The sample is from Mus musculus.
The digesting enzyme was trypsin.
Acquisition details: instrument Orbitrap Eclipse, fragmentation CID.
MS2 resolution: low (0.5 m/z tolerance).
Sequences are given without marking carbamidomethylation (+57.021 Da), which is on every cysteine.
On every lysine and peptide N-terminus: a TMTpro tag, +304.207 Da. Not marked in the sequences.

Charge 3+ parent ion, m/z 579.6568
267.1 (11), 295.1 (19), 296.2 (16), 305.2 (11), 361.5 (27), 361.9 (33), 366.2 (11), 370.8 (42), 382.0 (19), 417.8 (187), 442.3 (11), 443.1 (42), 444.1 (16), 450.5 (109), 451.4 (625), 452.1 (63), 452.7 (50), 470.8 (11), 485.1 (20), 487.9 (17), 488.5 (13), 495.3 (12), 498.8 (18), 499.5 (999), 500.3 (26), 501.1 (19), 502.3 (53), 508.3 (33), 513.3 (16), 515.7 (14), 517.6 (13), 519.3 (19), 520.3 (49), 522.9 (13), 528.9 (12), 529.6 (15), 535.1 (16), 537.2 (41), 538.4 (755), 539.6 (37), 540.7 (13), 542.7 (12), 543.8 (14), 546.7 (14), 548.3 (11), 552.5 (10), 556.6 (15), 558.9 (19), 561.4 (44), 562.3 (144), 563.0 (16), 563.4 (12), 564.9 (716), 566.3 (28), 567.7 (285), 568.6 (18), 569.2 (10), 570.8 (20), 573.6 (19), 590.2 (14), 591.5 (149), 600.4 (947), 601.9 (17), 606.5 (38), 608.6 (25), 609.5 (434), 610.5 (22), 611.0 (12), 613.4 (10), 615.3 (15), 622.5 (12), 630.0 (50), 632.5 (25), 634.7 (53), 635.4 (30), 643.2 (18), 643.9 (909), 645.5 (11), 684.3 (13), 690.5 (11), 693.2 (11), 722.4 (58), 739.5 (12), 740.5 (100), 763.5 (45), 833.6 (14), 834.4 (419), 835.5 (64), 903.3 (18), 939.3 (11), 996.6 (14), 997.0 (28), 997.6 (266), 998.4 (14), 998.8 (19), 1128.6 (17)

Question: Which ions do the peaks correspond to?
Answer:
- 499.5: b6++
- 600.4: b8++
- 643.9: b9++
- 538.4: y2+
- 564.9: b7++
- 451.4: y1+
- 609.5: y3+
- 834.4: b5+
- 997.6: b6+
- 417.8: b5++
- 591.5: b8-H2O++ or y3-H2O+
- 740.5: y4+
- 835.5: b5+ isotope
- 722.4: y4-H2O+
- 763.5: b4+
- 370.8: y4++
- 539.6: y2+ isotope
- 632.5: b3+
- 610.5: y3+ isotope
- 998.4: b6+ isotope

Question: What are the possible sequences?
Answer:
1. VDLMAYMASK - 99%

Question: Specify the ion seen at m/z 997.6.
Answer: The peak at m/z 997.6 belongs to b6+, i.e. the first 6 residues (VDLMAY), charge 1+.

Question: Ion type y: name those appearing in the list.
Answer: y1, y2, y3 and y4.

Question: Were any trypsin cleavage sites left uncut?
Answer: None were missed.